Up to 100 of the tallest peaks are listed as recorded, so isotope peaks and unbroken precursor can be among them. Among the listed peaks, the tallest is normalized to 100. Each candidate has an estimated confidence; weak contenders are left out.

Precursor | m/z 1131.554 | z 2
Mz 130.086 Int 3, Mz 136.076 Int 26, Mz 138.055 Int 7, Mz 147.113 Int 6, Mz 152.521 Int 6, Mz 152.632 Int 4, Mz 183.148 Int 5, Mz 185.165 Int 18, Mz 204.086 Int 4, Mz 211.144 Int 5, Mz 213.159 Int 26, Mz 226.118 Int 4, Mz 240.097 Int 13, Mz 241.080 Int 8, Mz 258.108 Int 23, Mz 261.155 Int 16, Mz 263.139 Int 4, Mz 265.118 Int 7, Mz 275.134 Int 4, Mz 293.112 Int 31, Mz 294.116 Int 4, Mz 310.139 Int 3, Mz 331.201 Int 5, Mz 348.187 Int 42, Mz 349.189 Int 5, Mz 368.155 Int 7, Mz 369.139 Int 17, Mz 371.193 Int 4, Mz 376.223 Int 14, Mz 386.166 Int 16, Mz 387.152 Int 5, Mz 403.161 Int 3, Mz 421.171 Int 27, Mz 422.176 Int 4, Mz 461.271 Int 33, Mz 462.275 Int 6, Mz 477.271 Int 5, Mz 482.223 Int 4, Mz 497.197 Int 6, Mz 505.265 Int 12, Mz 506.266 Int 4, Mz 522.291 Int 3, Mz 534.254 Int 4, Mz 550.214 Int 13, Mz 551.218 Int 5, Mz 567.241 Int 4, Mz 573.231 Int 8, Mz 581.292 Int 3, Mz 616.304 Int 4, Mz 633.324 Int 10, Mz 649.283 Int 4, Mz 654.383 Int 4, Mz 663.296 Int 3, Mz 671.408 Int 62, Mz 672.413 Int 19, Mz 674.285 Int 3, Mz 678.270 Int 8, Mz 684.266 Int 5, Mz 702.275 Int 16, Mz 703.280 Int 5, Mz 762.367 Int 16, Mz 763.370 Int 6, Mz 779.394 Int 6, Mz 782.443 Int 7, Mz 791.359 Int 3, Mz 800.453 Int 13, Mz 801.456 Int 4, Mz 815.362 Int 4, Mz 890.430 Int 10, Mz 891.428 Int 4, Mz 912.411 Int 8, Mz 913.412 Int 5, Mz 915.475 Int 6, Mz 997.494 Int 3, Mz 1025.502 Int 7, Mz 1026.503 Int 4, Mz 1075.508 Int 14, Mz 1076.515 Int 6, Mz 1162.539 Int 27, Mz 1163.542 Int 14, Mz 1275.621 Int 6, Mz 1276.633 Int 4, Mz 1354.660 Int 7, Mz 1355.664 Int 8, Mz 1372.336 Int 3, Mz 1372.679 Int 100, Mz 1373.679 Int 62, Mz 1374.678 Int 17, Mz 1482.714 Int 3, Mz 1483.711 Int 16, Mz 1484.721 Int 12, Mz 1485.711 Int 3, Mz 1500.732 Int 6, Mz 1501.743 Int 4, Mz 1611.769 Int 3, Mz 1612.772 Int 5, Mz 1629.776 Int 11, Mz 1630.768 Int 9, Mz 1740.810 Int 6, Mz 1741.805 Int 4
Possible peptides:
#1 LVYEQEQPLSC(+57.02)DEPILSNK | 99%
Modifications: carbamidomethylation on C11
Protein match: Phosphatidylethanolamine-binding protein 1 (Pebp1, P70296)
Precursor neutral mass: 2261.093 Da
Cleavage: one end was not made by the enzyme
Fragment assignments:
m/z 147.113: y1
m/z 261.155: y2
m/z 348.187: y3
m/z 461.271: y4
m/z 671.408: y6
m/z 800.453: y7
m/z 915.475: y8
m/z 1075.508: y9
m/z 1162.539: y10
m/z 1275.621: y11
m/z 1372.679: y12
m/z 1500.732: y13
m/z 1629.776: y14
m/z 213.159: b2
m/z 376.223: b3
m/z 505.265: b4
m/z 633.324: b5
m/z 762.367: b6
m/z 890.430: b7
m/z 130.086: y1-NH3
m/z 654.383: y6-NH3
m/z 782.443: y7-H2O
m/z 1354.660: y12-H2O
m/z 1482.714: y13-H2O
m/z 1483.711: y13-NH3
m/z 1611.769: y14-H2O
m/z 1740.810: y15-NH3
m/z 185.165: a2
m/z 477.271: a4
m/z 183.148: int(PL-CO)
m/z 211.144: int(PL)
m/z 226.118: int(QP)
m/z 240.097: int(EQ-H2O)
m/z 258.108: int(EQ)
m/z 263.139: int(VY)
m/z 265.118: int(YE-CO)
m/z 293.112: int(YE)
m/z 368.155: int(QEQ-H2O)
m/z 369.139: int(EQE-H2O)
m/z 386.166: int(QEQ)
m/z 387.152: int(EQE)
m/z 403.161: int(YEQ-H2O)
m/z 421.171: int(YEQ)
m/z 550.214: int(YEQE)
m/z 573.231: int(PLSC(+57.02)D)
m/z 702.275: int(PLSC(+57.02)DE)
m/z 136.076: imm. Y
m/z 294.116: int(YE) isotope
m/z 349.189: y3 isotope
m/z 422.176: int(YEQ) isotope
m/z 462.275: y4 isotope
m/z 506.266: b4 isotope
m/z 551.218: int(YEQE) isotope
m/z 672.413: y6 isotope
m/z 703.280: int(PLSC(+57.02)DE) isotope
m/z 763.370: b6 isotope
m/z 801.456: y7 isotope
m/z 891.428: b7 isotope
m/z 1076.515: y9 isotope
m/z 1163.542: y10 isotope
m/z 1276.633: y11 isotope
m/z 1355.664: y12-H2O isotope
m/z 1373.679: y12 isotope
m/z 1374.678: y12 2nd isotope
m/z 1484.721: y13-NH3 isotope
m/z 1501.743: y13 isotope
m/z 1612.772: y14-H2O isotope
m/z 1630.768: y14 isotope
m/z 1741.805: y15-NH3 isotope

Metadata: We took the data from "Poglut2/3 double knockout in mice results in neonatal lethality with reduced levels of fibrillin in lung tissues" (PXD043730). Species: Mus musculus. The digesting enzyme was trypsin. Instrument = Q Exactive; fragmentation = HCD.